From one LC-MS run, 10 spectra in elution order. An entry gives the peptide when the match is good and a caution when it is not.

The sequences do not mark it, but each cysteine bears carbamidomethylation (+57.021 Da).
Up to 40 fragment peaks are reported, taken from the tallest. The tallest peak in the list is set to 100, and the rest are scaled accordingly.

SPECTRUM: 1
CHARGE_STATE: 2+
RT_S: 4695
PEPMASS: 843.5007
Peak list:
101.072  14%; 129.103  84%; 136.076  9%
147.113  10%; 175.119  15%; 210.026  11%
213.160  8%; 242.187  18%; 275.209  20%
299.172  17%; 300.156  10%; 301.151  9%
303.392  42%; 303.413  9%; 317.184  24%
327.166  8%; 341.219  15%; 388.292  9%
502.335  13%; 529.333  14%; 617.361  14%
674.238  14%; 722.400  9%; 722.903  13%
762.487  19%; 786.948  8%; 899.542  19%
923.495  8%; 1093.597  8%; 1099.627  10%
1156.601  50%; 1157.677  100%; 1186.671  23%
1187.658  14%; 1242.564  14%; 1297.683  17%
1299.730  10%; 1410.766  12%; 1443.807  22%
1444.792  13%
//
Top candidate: LKGSISAEHGIGFLKK as its M+1 isotope (0.99)
Modifications: none
Theoretical neutral mass: 1683.9672 Da
Ions assigned: 129.10 -> y(1)-H2O; 147.11 -> y(1); 242.19 -> b(2); 275.21 -> y(2); 388.29 -> y(3); 722.40 -> y(14)^2; 722.90 -> y(14)^2 M+1; 762.49 -> y(7); 899.54 -> y(8); 923.50 -> b(9); 1093.60 -> b(11); 1099.63 -> y(10); 1186.67 -> y(11); 1297.68 -> b(13); 1299.73 -> y(12); 1410.77 -> b(14); 1443.81 -> y(14)

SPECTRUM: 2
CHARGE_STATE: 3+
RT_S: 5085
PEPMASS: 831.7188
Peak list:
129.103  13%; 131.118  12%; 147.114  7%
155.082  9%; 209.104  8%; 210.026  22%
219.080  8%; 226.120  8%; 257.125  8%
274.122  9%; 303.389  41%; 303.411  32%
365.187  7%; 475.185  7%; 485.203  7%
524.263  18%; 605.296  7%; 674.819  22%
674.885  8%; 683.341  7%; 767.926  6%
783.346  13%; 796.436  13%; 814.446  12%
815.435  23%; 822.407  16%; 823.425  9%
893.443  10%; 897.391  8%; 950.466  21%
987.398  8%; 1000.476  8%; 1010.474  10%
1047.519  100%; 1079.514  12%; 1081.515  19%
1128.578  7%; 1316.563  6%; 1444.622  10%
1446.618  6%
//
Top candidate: LCSGEHVGGLAM[+15.9949]SEPGAGSDVVSMK as its M+2 isotope (0.90)
Modifications: oxidation on M12
Theoretical neutral mass: 2490.1189 Da
Ions assigned: 129.10 -> y(1)-H2O; 147.11 -> y(1); 155.08 -> PG internal; 219.08 -> AM[+15.9949] internal; 226.12 -> PGA internal; 274.12 -> b(2); 365.19 -> y(3); 485.20 -> PGAGSD internal; 524.26 -> y(11)^2; 783.35 -> b(7); 822.41 -> y(8); 893.44 -> y(9); 897.39 -> b(9); 950.47 -> y(10); 1010.47 -> b(10); 1047.52 -> y(11); 1081.52 -> b(11); 1444.62 -> b(14)

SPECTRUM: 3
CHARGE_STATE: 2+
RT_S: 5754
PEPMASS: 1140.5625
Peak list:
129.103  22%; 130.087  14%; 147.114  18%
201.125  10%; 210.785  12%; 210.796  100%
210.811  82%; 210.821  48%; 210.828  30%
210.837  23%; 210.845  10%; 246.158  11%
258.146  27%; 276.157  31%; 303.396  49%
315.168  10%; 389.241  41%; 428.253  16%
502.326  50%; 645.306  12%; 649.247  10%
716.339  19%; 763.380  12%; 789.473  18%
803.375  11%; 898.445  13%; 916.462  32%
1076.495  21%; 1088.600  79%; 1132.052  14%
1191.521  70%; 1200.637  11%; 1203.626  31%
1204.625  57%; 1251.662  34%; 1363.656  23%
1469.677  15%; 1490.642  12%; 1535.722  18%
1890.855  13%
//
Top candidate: KGELGCASICN[+0.9840]GGGGASSILIEK as its M+1 isotope (0.90)
Modifications: deamidation on N11
Theoretical neutral mass: 2278.0933 Da
Ions assigned: 129.10 -> y(1)-H2O; 130.09 -> y(1)-NH3; 147.11 -> y(1); 201.13 -> SI internal; 258.15 -> y(2)-H2O; 276.16 -> y(2); 315.17 -> b(3); 389.24 -> y(3); 428.25 -> b(4); 502.33 -> y(4); 645.31 -> b(6); 716.34 -> b(7); 789.47 -> y(7); 803.38 -> b(8); 898.45 -> b(9)-H2O; 916.46 -> b(9); 1076.50 -> b(10); 1088.60 -> y(12); 1191.52 -> b(11); 1203.63 -> y(13); 1204.63 -> y(13) M+1; 1363.66 -> y(14); 1490.64 -> b(16)

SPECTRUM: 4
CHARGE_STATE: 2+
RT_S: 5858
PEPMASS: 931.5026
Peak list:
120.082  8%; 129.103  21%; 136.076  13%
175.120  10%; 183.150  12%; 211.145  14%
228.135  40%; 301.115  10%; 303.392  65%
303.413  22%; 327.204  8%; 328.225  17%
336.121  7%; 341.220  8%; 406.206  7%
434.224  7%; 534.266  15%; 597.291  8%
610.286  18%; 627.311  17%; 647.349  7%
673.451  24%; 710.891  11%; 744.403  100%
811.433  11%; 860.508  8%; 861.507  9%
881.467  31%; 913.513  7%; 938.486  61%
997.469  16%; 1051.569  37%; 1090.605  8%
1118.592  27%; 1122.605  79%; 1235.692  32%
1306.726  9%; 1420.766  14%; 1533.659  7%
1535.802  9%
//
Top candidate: LNVN[+0.9840]GGAIALGHPLGASGSR (0.99)
Modifications: deamidation on N4
Theoretical neutral mass: 1860.9806 Da
Ions assigned: 175.12 -> y(1); 183.15 -> PL-CO internal; 211.15 -> PL internal; 228.14 -> b(2); 301.12 -> N[+0.9840]GGA internal; 327.20 -> b(3); 406.21 -> y(4); 534.27 -> y(6); 610.29 -> b(7)-NH3; 627.31 -> b(7); 647.35 -> y(7); 710.89 -> y(16)^2; 744.40 -> y(8); 811.43 -> b(9); 881.47 -> y(9); 938.49 -> y(10); 1051.57 -> y(11); 1090.61 -> a(12); 1118.59 -> b(12); 1122.61 -> y(12); 1235.69 -> y(13); 1306.73 -> y(14); 1420.77 -> y(16); 1535.80 -> y(17)

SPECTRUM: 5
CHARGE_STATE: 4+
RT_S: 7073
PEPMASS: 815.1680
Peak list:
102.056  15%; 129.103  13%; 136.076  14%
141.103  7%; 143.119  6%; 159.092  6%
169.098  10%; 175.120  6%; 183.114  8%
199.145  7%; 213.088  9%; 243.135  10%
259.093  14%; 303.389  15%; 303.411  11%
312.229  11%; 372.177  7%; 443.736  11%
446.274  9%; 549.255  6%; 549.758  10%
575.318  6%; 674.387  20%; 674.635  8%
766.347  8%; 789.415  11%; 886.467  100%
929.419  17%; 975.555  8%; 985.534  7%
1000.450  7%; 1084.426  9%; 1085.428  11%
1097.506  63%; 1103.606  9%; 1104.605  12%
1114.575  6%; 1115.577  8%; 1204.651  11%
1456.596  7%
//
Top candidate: MKETAEAYLNTPVKNAVVTVPAYFNDSQR as its M+1 isotope (0.55)
Ions assigned: 102.06 -> Imm-E; 136.08 -> Imm-Y; 175.12 -> y(1); 372.18 -> b(7)-H2O^2; 549.26 -> y(9)^2; 549.76 -> y(9)^2 M+1; 766.35 -> y(6); 929.42 -> y(7); 1000.45 -> y(8); 1097.51 -> y(9)

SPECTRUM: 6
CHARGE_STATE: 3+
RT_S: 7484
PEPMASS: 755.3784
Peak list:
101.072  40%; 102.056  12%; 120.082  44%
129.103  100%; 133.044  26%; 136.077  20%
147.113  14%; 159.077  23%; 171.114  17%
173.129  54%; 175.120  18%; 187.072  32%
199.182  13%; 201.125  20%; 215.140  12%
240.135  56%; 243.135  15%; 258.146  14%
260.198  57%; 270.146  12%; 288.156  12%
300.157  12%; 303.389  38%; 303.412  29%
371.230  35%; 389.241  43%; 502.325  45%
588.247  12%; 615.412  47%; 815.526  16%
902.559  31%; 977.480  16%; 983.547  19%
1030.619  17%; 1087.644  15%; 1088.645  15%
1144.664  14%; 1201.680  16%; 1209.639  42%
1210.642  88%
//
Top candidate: GELGCASICNGGGGASSILIEKL as its M+1 isotope (0.95)
Modifications: only the fixed ones
Theoretical neutral mass: 2262.0984 Da
Ions assigned: 102.06 -> Imm-E; 133.04 -> Imm-C(cam); 159.08 -> a(2); 187.07 -> b(2); 260.20 -> y(2); 270.15 -> SSI-H2O internal; 288.16 -> SSI internal; 300.16 -> b(3); 371.23 -> y(3)-H2O; 389.24 -> y(3); 502.33 -> y(4); 588.25 -> b(6); 615.41 -> y(5); 815.53 -> y(7); 902.56 -> y(8); 1030.62 -> y(10); 1087.64 -> y(11); 1088.65 -> y(11) M+1; 1144.66 -> y(12); 1201.68 -> y(13)

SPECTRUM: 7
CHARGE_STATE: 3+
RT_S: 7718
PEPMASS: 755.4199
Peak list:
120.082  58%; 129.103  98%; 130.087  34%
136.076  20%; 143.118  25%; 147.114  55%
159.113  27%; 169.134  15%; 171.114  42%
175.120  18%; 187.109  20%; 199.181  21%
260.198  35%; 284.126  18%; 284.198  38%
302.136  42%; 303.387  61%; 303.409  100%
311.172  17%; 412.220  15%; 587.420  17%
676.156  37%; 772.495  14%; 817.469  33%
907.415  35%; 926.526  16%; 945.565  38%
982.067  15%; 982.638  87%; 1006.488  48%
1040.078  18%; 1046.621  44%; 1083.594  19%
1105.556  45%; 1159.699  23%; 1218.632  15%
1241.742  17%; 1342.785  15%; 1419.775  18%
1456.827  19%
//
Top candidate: VSDLGQVGEVVITKDDTLLLK plus a sodium ion in place of a proton (+21.982 Da), site not determined (0.90)
Ions assigned: 129.10 -> y(1)-H2O; 130.09 -> y(1)-NH3; 143.12 -> LG-CO internal; 147.11 -> y(1); 159.11 -> a(2); 171.11 -> LG internal; 187.11 -> b(2); 260.20 -> y(2); 284.13 -> b(3)-H2O; 302.14 -> b(3); 587.42 -> y(5); 817.47 -> y(7); 907.42 -> b(9); 945.57 -> y(8); 982.07 -> y(18)^2; 1006.49 -> b(10); 1046.62 -> y(9); 1105.56 -> b(11); 1159.70 -> y(10); 1218.63 -> b(12); 1241.74 -> y(11)-NH3

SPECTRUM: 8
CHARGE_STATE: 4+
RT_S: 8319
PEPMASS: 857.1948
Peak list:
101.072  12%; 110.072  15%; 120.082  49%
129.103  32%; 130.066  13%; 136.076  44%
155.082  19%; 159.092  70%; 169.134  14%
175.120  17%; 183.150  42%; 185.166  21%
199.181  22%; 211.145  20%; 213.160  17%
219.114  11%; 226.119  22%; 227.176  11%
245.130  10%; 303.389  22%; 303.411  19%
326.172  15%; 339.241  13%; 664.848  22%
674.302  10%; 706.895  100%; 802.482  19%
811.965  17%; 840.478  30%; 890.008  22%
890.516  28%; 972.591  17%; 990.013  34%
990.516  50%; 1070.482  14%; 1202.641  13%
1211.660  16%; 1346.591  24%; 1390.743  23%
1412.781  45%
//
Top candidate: VYNKDSYAEFEWLVGPIPIDDGIGKEVITR as its M+2 isotope (0.85)
Modifications: none
Theoretical neutral mass: 3422.7398 Da
Ions assigned: 120.08 -> Imm-F; 136.08 -> Imm-Y; 155.08 -> GP internal; 159.09 -> Imm-W; 175.12 -> y(1); 183.15 -> PI-CO internal; 185.17 -> LV-CO internal; 211.15 -> PI internal; 213.16 -> LV internal; 245.13 -> b(2)-H2O; 326.17 -> PID internal; 706.90 -> y(13)^2; 802.48 -> y(7); 811.97 -> y(15)^2; 840.48 -> y(16)^2; 890.01 -> y(17)^2; 890.52 -> y(17)^2 M+1; 972.59 -> y(9); 1070.48 -> b(9); 1202.64 -> y(11); 1346.59 -> b(11); 1412.78 -> y(13)

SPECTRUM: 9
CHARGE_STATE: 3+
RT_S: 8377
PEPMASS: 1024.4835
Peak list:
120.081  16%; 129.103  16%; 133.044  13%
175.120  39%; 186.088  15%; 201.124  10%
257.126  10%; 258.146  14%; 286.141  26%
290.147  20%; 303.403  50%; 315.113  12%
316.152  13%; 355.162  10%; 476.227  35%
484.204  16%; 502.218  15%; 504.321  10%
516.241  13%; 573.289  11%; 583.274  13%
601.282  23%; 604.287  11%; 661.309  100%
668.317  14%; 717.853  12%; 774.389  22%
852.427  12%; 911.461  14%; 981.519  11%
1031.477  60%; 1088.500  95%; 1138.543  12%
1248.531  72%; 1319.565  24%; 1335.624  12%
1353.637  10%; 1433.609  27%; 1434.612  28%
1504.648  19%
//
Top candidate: DGISEVFDKFGGTVLANACGPCIGQWDR as its M+2 isotope (0.99)
Modifications: only the fixed ones
Theoretical neutral mass: 3068.4120 Da
Ions assigned: 120.08 -> Imm-F; 133.04 -> Imm-C(cam); 175.12 -> y(1); 186.09 -> AN internal; 201.12 -> IS internal; 257.13 -> ANA internal; 258.15 -> a(3); 286.14 -> b(3); 290.15 -> y(2); 315.11 -> CGP internal; 316.15 -> SEV internal; 355.16 -> b(4)-H2O; 476.23 -> y(3); 484.20 -> b(5)-H2O; 502.22 -> b(5); 516.24 -> y(8)^2; 573.29 -> a(6); 583.27 -> b(6)-H2O; 601.28 -> b(6); 604.29 -> y(4); 661.31 -> y(5); 668.32 -> b(13)-H2O^2; 717.85 -> b(14)-H2O^2; 774.39 -> y(6); 911.46 -> b(18)^2; 1031.48 -> y(8); 1088.50 -> y(9); 1138.54 -> b(10); 1248.53 -> y(10); 1319.57 -> y(11); 1335.62 -> b(13)-H2O; 1353.64 -> b(13); 1433.61 -> y(12); 1434.61 -> y(12) M+1; 1504.65 -> y(13)

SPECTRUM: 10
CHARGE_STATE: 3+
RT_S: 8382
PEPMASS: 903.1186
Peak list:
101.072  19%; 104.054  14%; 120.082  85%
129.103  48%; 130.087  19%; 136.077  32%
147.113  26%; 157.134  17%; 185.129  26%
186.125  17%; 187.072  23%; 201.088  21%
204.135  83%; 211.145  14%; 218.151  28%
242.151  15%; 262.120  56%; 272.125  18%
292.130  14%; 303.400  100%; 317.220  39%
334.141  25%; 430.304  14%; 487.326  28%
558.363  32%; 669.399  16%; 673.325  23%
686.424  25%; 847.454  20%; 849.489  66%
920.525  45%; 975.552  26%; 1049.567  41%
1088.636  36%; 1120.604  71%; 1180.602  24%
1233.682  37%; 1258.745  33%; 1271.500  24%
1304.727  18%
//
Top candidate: GEFYNEASNM[+15.9949]QLAIAEAYQAGLIGK as its M+3 isotope (0.75)
Ions assigned: 101.07 -> Imm-Q; 104.05 -> Imm-M; 120.08 -> Imm-F; 129.10 -> y(1)-H2O; 130.09 -> y(1)-NH3; 136.08 -> Imm-Y; 147.11 -> y(1); 157.13 -> LA-CO internal; 185.13 -> LA internal; 186.13 -> y(2)-H2O; 187.07 -> b(2); 201.09 -> EA internal; 204.14 -> y(2); 242.15 -> QL internal; 272.13 -> AEA internal; 292.13 -> YQ internal; 317.22 -> y(3); 334.14 -> b(3); 430.30 -> y(4); 487.33 -> y(5); 558.36 -> y(6); 669.40 -> y(7)-NH3; 686.42 -> y(7); 849.49 -> y(8); 920.53 -> y(9); 1049.57 -> y(10); 1120.60 -> y(11); 1233.68 -> y(12); 1304.73 -> y(13)

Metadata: This sample is of Drosophila melanogaster origin. The digestion used trypsin. Spectra were acquired by HCD fragmentation.